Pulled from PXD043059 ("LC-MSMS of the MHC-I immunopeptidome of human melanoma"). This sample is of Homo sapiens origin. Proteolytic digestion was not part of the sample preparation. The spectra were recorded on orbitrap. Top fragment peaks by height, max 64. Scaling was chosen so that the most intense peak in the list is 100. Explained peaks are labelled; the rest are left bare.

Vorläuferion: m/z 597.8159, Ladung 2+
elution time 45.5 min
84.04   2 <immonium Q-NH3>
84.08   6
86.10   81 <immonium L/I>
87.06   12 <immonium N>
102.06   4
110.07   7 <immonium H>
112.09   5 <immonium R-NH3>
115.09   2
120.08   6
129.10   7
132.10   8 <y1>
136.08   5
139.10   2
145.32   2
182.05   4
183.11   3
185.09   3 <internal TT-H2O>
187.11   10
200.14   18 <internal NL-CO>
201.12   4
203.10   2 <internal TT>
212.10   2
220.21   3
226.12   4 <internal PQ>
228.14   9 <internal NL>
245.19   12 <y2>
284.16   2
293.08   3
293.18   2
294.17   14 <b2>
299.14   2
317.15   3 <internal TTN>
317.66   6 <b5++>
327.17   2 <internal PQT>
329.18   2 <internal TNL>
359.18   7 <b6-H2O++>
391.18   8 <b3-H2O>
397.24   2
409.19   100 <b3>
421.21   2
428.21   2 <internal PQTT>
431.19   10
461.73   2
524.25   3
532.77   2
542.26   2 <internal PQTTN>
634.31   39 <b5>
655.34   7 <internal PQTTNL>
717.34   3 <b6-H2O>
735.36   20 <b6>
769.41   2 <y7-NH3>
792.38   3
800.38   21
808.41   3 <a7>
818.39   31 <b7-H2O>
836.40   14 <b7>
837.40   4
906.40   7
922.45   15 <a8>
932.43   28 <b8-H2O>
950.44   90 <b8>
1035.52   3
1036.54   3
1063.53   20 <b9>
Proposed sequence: RHDPQTTNLL, probability 99%
Modified residues: none | Formula: C50H83N17O17 | Theoretical neutral mass: 1193.6153 Da | Matched intensity: 82% | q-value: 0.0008 | Organism: Homo sapiens | Observed mass: 1193.617 Da | Order taken from the database: R1-H2, P4-Q5